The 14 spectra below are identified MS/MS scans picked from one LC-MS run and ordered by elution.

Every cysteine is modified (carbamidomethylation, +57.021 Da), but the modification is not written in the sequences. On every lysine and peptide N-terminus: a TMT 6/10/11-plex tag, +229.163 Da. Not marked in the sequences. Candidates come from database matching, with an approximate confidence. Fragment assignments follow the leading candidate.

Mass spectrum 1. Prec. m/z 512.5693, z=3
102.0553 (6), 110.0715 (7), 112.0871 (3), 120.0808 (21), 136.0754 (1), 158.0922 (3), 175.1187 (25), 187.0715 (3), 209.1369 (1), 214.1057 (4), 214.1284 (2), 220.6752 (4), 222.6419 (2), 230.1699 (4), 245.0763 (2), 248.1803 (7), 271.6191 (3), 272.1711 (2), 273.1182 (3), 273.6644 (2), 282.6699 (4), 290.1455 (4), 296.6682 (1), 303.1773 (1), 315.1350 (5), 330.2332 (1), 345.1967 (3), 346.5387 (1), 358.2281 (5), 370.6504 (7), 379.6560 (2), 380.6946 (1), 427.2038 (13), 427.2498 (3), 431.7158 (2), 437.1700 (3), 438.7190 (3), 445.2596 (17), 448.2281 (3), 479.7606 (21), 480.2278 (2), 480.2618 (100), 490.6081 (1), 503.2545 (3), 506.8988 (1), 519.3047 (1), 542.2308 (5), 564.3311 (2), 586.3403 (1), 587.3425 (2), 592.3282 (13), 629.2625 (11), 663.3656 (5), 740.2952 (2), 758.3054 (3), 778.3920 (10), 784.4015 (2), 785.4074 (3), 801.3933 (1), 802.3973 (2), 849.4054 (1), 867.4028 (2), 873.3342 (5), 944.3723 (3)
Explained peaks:
102.0553: imm(E)
110.0715: imm(H)
112.0871: imm(R-NH3)
120.0808: imm(F)
158.0922: y1-NH3
175.1187: y1
187.0715: int(AD)
214.1057: y3^2+
230.1699: cleaved tag
245.0763: int(DE)
271.6191: y4^2+
273.1182: y2-NH3
290.1455: y2
315.1350: y5^2+
330.2332: a1
358.2281: b1
370.6504: y6-H2O^2+
379.6560: y6^2+
427.2038: y3
427.2498: b2-H2O
437.1700: y7^2+
445.2596: b2
542.2308: y4
564.3311: a3
592.3282: b3
629.2625: y5
663.3656: b4
740.2952: y6-H2O
758.3054: y6
778.3920: b5
873.3342: y7
944.3723: y8
Best hit: QSFADESDHDR - very strong, 99%
Modified residues: only the fixed ones
Calculated mass: 1534.6851 Da
Precursor error: +0.6 ppm
Intensity explained: 52%
Bond coverage: 10 of 10
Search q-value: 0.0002
Protein: L-glutamate gamma-semialdehyde dehydrogenase (pruA, A0A6P1ZER8)
Position in protein: 435-445

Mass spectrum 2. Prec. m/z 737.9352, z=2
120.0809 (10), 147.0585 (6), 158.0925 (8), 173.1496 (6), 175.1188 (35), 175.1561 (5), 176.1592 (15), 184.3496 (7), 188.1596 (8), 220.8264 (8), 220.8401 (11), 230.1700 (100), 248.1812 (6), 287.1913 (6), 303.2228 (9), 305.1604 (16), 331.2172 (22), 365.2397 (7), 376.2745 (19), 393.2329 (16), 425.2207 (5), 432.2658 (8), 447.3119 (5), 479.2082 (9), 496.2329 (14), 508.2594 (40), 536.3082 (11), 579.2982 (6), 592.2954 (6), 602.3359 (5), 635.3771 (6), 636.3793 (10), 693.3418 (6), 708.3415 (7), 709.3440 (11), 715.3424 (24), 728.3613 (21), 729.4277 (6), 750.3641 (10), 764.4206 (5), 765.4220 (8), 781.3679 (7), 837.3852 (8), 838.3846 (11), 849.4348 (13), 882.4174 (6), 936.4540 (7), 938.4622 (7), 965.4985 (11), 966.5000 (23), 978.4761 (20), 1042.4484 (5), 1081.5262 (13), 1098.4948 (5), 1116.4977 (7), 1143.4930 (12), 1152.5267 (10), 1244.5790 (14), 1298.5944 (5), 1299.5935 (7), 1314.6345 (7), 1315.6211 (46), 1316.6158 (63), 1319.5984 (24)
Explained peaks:
230.1700: cleaved tag
303.2228: a1
331.2172: b1
376.2745: y1
447.3119: y2
602.3359: b4
729.4277: p-NH3^2+
Best hit: TAAEIANQAK - strong, 90%
Modified residues: only the fixed ones
Calculated mass: 1473.8557 Da
Precursor error: +0.1 ppm
Intensity explained: 19%
Bond coverage: 4 of 9
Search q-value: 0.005
Probable co-eluting peptide: YDAEEVCK/2 at m/z 736.38, with b2 508.2594, y2 536.3082, b3 579.2982, y3 635.3771, b4 708.3415, y4 764.4206, b5 837.3852, b6 936.4540

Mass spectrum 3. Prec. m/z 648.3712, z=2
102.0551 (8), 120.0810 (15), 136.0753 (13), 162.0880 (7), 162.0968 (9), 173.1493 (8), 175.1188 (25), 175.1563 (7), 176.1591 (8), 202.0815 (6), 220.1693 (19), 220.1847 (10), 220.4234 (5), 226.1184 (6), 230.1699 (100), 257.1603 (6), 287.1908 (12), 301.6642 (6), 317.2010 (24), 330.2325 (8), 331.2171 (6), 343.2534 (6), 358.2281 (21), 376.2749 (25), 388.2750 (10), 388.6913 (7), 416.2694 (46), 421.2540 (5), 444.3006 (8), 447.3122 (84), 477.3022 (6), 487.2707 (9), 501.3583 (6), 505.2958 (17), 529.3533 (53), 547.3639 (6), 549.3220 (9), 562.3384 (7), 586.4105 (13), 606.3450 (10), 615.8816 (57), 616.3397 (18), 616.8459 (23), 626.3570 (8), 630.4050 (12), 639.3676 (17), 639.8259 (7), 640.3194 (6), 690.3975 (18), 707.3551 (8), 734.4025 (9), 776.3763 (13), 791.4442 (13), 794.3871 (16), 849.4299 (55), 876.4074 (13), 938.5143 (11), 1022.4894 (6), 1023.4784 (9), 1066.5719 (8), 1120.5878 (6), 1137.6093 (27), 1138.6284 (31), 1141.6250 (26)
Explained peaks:
120.0810: imm(F)
230.1699: cleaved tag
287.1908: b1
330.2325: a2
358.2281: b2
376.2749: y1
447.3122: y2
477.3022: a3
505.2958: b3
562.3384: y3
606.3450: b4
639.3676: p-H2O^2+
690.3975: y5
734.4025: b6
791.4442: y6
849.4299: b7
938.5143: y7
Best hit: GAFTGADAK - very strong, 99%
Modified residues: only the fixed ones
Calculated mass: 1294.7287 Da
Precursor error: -0.7 ppm
Intensity explained: 40%
Bond coverage: 7 of 8
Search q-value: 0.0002

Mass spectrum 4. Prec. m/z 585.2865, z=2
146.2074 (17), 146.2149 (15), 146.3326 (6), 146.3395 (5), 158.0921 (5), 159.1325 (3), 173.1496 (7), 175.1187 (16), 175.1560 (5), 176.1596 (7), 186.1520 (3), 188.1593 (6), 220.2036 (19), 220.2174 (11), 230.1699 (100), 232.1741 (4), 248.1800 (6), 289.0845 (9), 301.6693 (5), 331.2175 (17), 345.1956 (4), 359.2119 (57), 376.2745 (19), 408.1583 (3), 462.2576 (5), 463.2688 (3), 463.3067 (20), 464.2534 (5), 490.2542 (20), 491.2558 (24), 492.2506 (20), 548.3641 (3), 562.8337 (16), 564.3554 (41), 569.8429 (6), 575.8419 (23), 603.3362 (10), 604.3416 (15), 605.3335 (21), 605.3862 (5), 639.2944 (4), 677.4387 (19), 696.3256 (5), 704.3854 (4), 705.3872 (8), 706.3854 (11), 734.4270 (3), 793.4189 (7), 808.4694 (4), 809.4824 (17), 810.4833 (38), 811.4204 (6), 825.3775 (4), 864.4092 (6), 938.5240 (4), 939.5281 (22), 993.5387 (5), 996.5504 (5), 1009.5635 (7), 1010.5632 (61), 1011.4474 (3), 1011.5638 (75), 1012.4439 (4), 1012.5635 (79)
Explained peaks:
158.0921: y1-NH3
175.1187: y1
230.1699: cleaved tag
345.1956: b1
490.2542: b2-H2O
639.2944: b3
696.3256: b4
825.3775: y7
864.4092: b6
Best hit: DYMGPAMR - strong, 90%
Modified residues: only the fixed ones
Calculated mass: 1168.5572 Da
Precursor error: +1.1 ppm
Intensity explained: 17%
Bond coverage: 5 of 7
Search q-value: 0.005
Protein: maltose alpha-D-glucosyltransferase (treS, A0A6P1ZK20)
Position in protein: 572-579

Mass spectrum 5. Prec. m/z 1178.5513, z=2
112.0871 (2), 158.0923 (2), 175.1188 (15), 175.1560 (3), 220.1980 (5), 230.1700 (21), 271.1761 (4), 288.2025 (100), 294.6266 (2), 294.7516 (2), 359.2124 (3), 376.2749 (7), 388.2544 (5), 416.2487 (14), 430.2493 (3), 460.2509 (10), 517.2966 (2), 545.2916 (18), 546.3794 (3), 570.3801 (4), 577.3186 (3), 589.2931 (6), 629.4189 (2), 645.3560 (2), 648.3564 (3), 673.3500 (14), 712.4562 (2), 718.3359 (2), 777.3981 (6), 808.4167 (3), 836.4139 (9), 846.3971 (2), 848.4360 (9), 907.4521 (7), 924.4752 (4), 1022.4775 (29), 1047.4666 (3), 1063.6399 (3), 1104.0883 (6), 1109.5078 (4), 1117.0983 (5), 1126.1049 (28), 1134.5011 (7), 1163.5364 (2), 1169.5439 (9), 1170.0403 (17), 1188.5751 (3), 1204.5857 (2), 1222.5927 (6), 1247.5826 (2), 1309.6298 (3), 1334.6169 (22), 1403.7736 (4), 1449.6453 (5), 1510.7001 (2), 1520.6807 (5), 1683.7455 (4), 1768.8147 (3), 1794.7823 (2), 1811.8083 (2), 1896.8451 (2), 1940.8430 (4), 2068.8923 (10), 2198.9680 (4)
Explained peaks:
112.0871: imm(R-NH3)
158.0923: y1-NH3
175.1188: y1
230.1700: cleaved tag
271.1761: y2-NH3
288.2025: y2
388.2544: a1
416.2487: b1
460.2509: y4
517.2966: a2
545.2916: b2
589.2931: y5
645.3560: a3
673.3500: b3
718.3359: y6
808.4167: a4
836.4139: b4
846.3971: y7
907.4521: b5
1022.4775: b6
1047.4666: y9
1109.5078: b7
1134.5011: y10
1169.5439: p-H2O^2+
1170.0403: p-NH3^2+
1204.5857: b8-H2O
1222.5927: b8
1247.5826: y11
1309.6298: b9
1334.6169: y12
1449.6453: y13
1510.7001: b11
1520.6807: y14
1683.7455: y15
1794.7823: y16-NH3
1811.8083: y16
1896.8451: b14
1940.8430: y17
2068.8923: b16
Best hit: WEQYADSLSSNQEEGDLR - very strong, 99%
Modified residues: only the fixed ones
Calculated mass: 2355.0818 Da
Precursor error: +2.7 ppm
Intensity explained: 76%
Bond coverage: 15 of 17
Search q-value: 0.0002
Protein: Uncharacterized protein (DQK91_14595, A0A6P1ZHZ6)
Position in protein: 93-110

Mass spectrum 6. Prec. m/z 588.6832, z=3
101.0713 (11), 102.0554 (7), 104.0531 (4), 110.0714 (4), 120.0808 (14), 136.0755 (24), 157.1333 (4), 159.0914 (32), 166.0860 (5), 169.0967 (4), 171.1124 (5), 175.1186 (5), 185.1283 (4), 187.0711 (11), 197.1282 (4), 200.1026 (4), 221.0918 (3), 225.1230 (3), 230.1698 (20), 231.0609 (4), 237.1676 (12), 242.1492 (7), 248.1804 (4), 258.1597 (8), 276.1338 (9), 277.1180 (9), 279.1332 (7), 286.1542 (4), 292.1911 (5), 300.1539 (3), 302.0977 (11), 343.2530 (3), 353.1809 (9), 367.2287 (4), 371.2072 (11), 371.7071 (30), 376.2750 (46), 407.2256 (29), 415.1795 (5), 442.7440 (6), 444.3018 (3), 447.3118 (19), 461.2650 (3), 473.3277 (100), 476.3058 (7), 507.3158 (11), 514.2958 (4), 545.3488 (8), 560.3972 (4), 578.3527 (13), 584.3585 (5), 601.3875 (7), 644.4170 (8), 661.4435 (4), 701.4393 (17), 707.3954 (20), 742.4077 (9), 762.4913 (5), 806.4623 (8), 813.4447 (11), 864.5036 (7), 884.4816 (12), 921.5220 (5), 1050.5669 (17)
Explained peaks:
101.0713: imm(Q)
102.0554: imm(E)
136.0755: imm(Y)
230.1698: cleaved tag
237.1676: y2^2+
300.1539: int(GEL)
343.2530: b1
376.2750: y1
444.3018: b2
473.3277: y2
545.3488: b3
584.3585: y3-NH3
601.3875: y3
644.4170: b4
701.4393: b5
864.5036: b6
921.5220: b7
1050.5669: b8
Best hit: LTTVGYGELQPK - very strong, 99%
Modified residues: only the fixed ones
Calculated mass: 1763.0235 Da
Precursor error: +2.4 ppm
Intensity explained: 43%
Bond coverage: 11 of 11
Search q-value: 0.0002
Protein: OmpA-like domain-containing protein (DQK91_12675, A0A6P1ZG84)
Position in protein: 308-319

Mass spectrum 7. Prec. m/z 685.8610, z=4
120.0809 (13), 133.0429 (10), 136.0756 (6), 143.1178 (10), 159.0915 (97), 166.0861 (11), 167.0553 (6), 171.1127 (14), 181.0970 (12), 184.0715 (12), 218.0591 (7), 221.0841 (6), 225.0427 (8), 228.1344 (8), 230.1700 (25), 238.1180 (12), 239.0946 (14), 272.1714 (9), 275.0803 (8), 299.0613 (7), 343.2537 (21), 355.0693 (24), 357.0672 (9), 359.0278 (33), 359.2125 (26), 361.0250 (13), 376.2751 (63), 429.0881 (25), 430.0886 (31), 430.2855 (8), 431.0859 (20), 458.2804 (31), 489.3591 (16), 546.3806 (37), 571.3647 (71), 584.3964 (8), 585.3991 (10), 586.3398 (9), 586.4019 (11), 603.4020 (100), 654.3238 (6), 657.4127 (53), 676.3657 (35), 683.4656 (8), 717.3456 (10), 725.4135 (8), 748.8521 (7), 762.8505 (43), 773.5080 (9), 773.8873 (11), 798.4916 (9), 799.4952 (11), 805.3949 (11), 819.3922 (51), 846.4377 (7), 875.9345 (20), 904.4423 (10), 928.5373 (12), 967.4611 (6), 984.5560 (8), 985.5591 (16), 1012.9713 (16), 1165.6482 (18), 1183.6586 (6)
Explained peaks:
133.0429: imm(C(cam))
228.1344: int(GLG)
230.1700: cleaved tag
275.0803: int(GCG)
343.2537: b1
376.2751: y1
489.3591: y2
546.3806: y3
603.4020: y4
654.3238: b9^2+
762.8505: b11^2+
773.5080: y6
819.3922: b12^2+
875.9345: b13^2+
904.4423: b14^2+
1012.9713: b16^2+
Best hit: IPEQDQEHTGCLIGCGLGGLK - very strong, 99%
Modified residues: only the fixed ones
Calculated mass: 2739.4090 Da
Precursor error: +2.2 ppm
Intensity explained: 35%
Bond coverage: 12 of 20
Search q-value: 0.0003
Protein: 3-oxoacyl-[acyl-carrier-protein] synthase 2 (fabF, A0A6P1ZNP1)
Position in protein: 94-114

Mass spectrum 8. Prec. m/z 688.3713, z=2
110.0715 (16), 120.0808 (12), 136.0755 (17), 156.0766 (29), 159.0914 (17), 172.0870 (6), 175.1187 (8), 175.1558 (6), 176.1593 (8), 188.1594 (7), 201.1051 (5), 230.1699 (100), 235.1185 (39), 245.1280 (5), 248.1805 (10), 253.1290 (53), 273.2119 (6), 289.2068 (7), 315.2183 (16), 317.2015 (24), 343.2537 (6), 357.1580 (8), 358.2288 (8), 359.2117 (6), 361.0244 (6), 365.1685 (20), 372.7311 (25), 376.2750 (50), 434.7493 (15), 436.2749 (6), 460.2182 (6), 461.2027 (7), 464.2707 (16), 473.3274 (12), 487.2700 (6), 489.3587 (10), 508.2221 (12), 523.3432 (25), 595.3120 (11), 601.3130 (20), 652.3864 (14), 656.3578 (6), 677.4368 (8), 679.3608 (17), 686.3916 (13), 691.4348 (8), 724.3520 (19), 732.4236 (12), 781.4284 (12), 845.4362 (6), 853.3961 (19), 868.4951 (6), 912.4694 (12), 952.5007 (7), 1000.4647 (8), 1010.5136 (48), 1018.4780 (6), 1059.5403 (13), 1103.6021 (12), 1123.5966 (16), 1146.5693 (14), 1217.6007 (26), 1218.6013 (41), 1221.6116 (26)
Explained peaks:
120.0808: imm(F)
230.1699: cleaved tag
289.2068: a1
317.2015: b1
376.2750: y1
436.2749: a2
464.2707: b2
523.3432: y2
595.3120: b3
652.3864: y3
679.3608: p-H2O^2+
724.3520: b4
781.4284: y4
853.3961: b5
912.4694: y5
1000.4647: b6
1059.5403: y6
Best hit: SFMEEFK - very strong, 99%
Modified residues: only the fixed ones
Calculated mass: 1374.7259 Da
Precursor error: +1.5 ppm
Intensity explained: 35%
Bond coverage: 6 of 6
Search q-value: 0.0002

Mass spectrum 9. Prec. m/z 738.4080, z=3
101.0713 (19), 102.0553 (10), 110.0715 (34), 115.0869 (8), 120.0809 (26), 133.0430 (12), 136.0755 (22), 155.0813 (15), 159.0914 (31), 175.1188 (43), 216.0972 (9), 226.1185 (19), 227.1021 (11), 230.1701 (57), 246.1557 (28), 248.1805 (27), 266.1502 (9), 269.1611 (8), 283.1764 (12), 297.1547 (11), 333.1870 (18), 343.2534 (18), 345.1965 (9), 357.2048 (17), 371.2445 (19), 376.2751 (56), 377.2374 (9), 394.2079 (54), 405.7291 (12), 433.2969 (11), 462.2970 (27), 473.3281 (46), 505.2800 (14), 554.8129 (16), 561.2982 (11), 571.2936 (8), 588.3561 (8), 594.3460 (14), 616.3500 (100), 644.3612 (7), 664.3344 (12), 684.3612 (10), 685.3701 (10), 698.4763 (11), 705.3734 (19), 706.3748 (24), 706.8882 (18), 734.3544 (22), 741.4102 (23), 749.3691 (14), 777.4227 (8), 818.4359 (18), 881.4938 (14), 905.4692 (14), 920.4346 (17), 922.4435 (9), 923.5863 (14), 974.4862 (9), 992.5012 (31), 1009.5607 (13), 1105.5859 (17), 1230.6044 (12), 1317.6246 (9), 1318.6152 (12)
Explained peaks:
101.0713: imm(Q)
102.0553: imm(E)
175.1188: y1
216.0972: y4-NH3^2+
230.1701: cleaved tag
246.1557: y2
266.1502: int(PPA)
297.1547: int(PAQ)
333.1870: y3
394.2079: int(PPAQ)
561.2982: y5
588.3561: a4
616.3500: b4
818.4359: y8
881.4938: b7
905.4692: y9
974.4862: y10-H2O
992.5012: y10
1105.5859: y11
Best hit: ESGLPPAQVISSGTVLDSAR - very strong, 99%
Modified residues: only the fixed ones
Calculated mass: 2212.1902 Da
Precursor error: +5.4 ppm
Intensity explained: 38%
Bond coverage: 10 of 19
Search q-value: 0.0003
Protein: L-lactate dehydrogenase (ldh, A0ABX6NJK7)
Position in protein: 136-155

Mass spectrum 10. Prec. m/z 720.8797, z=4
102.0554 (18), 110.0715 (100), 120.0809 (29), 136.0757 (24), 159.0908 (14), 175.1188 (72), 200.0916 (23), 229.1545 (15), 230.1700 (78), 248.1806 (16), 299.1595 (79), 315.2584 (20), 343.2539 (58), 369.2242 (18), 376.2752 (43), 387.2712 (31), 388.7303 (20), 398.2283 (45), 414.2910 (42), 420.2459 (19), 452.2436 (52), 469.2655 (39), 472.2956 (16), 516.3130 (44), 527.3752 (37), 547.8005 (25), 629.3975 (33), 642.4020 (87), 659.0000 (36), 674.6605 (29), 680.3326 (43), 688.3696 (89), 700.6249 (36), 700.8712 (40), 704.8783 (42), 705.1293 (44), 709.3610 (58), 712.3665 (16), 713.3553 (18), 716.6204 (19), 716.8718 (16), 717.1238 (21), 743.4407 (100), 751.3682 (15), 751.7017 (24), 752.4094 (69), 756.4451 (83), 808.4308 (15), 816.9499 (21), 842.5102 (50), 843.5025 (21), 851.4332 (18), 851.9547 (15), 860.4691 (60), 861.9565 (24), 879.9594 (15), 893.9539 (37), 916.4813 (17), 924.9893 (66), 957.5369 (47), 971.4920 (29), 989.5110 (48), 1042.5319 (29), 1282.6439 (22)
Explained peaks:
102.0554: imm(E)
110.0715: imm(H)
159.0908: imm(W)
175.1188: y1
230.1700: cleaved tag
315.2584: a1
343.2539: b1
387.2712: y3
414.2910: b2
516.3130: y4
527.3752: b3
547.8005: y9^2+
629.3975: y5
642.4020: b4
680.3326: b15^3+
704.8783: p-CH4SO^4+
705.1293: p-CH4SO^4+ isotope
713.3553: b16^3+
716.6204: p-NH3^4+
716.8718: p-NH3^4+ isotope
717.1238: p-NH3^4+ 2nd isotope
743.4407: y6
751.3682: b17^3+
751.7017: b17^3+ isotope
756.4451: b5
808.4308: y13-NH3^2+
816.9499: y13^2+
842.5102: y7
851.9547: y14-NH3^2+
860.4691: y14^2+
893.9539: b13^2+
916.4813: y15-NH3^2+
924.9893: y15^2+
957.5369: y8
989.5110: y16^2+
Best hit: IALDNM(ox)EESWRPVHDVNLELVR - very strong, 99%
Modified residues: oxidation on M6
Calculated mass: 2879.4803 Da
Precursor error: +3.3 ppm
Intensity explained: 60%
Bond coverage: 17 of 21
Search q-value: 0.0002
Protein: Flagellar motor switch protein FliM (fliM, A0A6P1ZF05)
Position in protein: 159-180

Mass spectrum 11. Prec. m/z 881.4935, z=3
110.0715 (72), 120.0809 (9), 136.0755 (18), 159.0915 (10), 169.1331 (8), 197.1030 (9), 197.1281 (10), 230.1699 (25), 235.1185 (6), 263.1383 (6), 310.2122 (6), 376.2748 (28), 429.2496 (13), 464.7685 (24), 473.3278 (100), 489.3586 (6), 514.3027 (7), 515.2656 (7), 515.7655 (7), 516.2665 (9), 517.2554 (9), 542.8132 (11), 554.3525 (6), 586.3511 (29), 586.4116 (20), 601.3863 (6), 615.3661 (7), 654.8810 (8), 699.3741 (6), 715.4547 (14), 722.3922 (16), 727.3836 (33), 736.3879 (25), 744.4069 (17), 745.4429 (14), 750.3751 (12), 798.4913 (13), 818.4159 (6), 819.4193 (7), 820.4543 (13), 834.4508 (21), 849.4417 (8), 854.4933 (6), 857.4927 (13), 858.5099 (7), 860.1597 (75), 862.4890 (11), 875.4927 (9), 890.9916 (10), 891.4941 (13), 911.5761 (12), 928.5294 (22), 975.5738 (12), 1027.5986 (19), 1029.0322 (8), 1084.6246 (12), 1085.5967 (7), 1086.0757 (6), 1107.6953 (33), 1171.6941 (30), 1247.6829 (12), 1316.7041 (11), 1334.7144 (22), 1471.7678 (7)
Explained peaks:
110.0715: imm(H)
136.0755: imm(Y)
169.1331: int(PV-CO)
197.1281: int(PV)
230.1699: cleaved tag
235.1185: int(HP)
310.2122: int(PVL)
376.2748: y1
473.3278: y2
554.3525: y8-CH4SO^2+
586.3511: y8^2+
586.4116: y3
615.3661: b4
654.8810: y9^2+
699.3741: int(PVLM(ox)EL)
715.4547: y4
727.3836: b5-NH3
736.3879: b12^2+
744.4069: b5
798.4913: y5-CH4SO
834.4508: b14^2+
857.4927: b6
860.1597: p-CH4SO^3+
862.4890: y5
875.4927: p-H2O^3+
890.9916: b15^2+
891.4941: b15^2+ isotope
911.5761: y6-CH4SO
928.5294: b7
975.5738: y6
1027.5986: b8
1029.0322: b17^2+
1084.6246: b9
1107.6953: y8-CH4SO
1171.6941: y8
1247.6829: b10
1316.7041: b11-H2O
1334.7144: b11
1471.7678: b12
Best hit: GNTIELAVGYSHPVLM(ox)ELPK - very strong, 99%
Modified residues: oxidation on M16
Calculated mass: 2641.4555 Da
Precursor error: +1.2 ppm
Intensity explained: 77%
Bond coverage: 15 of 19
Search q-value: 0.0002
Protein: Large ribosomal subunit protein uL6 (rplF, A0A6P1ZCN2)
Position in protein: 100-119

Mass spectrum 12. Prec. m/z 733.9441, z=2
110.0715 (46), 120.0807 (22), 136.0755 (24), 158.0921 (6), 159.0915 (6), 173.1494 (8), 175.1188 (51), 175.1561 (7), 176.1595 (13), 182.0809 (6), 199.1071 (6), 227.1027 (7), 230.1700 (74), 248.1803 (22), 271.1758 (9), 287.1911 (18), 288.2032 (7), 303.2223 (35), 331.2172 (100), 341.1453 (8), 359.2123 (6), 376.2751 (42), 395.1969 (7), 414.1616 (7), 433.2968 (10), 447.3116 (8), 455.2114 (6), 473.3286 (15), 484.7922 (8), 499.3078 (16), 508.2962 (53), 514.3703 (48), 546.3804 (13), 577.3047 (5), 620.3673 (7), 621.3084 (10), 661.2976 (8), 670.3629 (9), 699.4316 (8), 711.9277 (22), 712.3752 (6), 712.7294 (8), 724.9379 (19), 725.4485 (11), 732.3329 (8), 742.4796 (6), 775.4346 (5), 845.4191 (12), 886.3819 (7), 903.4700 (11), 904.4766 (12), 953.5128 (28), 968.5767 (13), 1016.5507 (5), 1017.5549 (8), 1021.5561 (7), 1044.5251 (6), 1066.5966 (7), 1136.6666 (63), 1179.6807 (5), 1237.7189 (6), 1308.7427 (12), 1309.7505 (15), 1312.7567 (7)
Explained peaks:
158.0921: y1-NH3
175.1188: y1
199.1071: int(PE-CO)
227.1027: int(PE)
230.1700: cleaved tag
271.1758: y2-NH3
288.2032: y2
303.2223: a1
331.2172: b1
455.2114: int(PELD)
484.7922: y8^2+
499.3078: b3
514.3703: y4
724.9379: p-H2O^2+
725.4485: y6-NH3
742.4796: y6
953.5128: b7
968.5767: y8
1066.5966: b8
1136.6666: y10
1179.6807: b9
Best hit: TPAPELDIILR - very strong, 99%
Modified residues: only the fixed ones
Calculated mass: 1465.8707 Da
Precursor error: +2.0 ppm
Intensity explained: 49%
Bond coverage: 7 of 10
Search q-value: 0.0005
Probable co-eluting peptide: DNSDALPTHIEAMAAALAR/3 at m/z 732.72, with b4 661.2976, b5 732.3329, b6 845.4191, y9 903.4700, y10 1016.5507

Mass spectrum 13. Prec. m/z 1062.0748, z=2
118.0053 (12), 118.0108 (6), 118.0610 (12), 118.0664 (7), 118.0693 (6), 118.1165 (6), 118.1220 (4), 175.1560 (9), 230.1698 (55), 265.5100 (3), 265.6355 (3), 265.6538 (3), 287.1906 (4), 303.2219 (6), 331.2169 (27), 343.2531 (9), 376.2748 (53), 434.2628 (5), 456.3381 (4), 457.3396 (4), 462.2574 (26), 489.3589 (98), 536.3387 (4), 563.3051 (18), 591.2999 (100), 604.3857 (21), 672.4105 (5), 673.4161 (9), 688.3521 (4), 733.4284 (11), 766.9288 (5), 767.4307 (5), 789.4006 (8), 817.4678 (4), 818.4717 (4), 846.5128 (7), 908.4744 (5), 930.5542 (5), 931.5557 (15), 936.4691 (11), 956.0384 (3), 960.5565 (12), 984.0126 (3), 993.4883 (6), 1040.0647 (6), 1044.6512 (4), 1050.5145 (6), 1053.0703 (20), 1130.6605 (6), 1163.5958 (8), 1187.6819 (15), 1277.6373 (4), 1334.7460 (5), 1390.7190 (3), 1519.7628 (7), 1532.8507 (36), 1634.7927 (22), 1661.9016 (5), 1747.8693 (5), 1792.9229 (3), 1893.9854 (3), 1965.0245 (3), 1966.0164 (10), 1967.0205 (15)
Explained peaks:
230.1698: cleaved tag
303.2219: a1
331.2169: b1
376.2748: y1
434.2628: a2
462.2574: b2
489.3589: y2
563.3051: a3
591.2999: b3
604.3857: y3
688.3521: b4
733.4284: y4
766.9288: y12^2+
767.4307: y12^2+ isotope
789.4006: b5
846.5128: y5
908.4744: a6
936.4691: b6
960.5565: y6
993.4883: b7
1050.5145: b8
1053.0703: p-H2O^2+
1130.6605: y8
1163.5958: b9
1187.6819: y9
1277.6373: b10
1334.7460: y10
1390.7190: b11
1519.7628: b12
1532.8507: y12
1634.7927: b13
1661.9016: y13
1747.8693: b14
1792.9229: y14
Best hit: TMEPTFGGINLEDIK - very strong, 99%
Modified residues: only the fixed ones
Calculated mass: 2122.1386 Da
Precursor error: -1.7 ppm
Intensity explained: 77%
Bond coverage: 14 of 14
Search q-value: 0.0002
Protein: Malate dehydrogenase (DQK91_21620, A0A6P1ZBZ7)
Position in protein: 125-139

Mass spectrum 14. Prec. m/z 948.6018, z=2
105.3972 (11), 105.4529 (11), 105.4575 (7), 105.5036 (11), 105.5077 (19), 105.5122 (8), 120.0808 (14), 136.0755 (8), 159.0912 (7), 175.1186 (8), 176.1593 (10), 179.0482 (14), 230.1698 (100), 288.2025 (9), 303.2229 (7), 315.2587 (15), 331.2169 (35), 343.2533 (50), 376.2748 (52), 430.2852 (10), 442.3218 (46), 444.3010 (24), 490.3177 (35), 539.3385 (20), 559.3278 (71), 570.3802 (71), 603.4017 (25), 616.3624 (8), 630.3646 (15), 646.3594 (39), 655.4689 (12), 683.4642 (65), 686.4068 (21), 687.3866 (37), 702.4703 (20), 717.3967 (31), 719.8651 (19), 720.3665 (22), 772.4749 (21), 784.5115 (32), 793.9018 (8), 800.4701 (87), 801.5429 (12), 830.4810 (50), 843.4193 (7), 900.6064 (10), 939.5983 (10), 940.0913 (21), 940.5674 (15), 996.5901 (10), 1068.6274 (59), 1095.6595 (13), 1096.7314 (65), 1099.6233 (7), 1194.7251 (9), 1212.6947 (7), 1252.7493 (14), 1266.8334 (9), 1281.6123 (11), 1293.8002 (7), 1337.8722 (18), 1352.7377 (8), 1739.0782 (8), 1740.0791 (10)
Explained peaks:
230.1698: cleaved tag
303.2229: a1
331.2169: b1
376.2748: y1
444.3010: b2
490.3177: y2
559.3278: b3
603.4017: y3
630.3646: b4
687.3866: b5
702.4703: y4
772.4749: a6
784.5115: y5-NH3
800.4701: b6
801.5429: y5
900.6064: y6
939.5983: p-H2O^2+
940.0913: p-NH3^2+
996.5901: b8
1095.6595: b9
1096.7314: y8
1194.7251: b10
1266.8334: y10
1293.8002: b11
1337.8722: y11
Best hit: TLDAGLPVVVVINK - very strong, 99%
Modified residues: only the fixed ones
Calculated mass: 1895.1861 Da
Precursor error: +1.5 ppm
Intensity explained: 49%
Bond coverage: 12 of 13
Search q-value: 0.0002
Protein: Large ribosomal subunit assembly factor BipA (typA, A0A6P1ZH34)
Position in protein: 117-130
Probable co-eluting peptide: TLSDALPTAIFYK/2 at m/z 949.56, with y2 539.3385, b4 646.3594, y3 686.4068, b5 717.3967, b6 830.4810, y7 1068.6274, b9 1099.6233, b10 1212.6947, y9 1252.7493

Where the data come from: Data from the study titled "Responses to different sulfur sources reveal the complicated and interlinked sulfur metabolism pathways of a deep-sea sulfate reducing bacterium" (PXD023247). The sample was taken from Oceanidesulfovibrio marinus. Sample details: run type: fraction series; strain: CS1; material: cells. Peptides were produced with trypsin as the protease. Spectra were recorded on Q Exactive Plus using HCD fragmentation.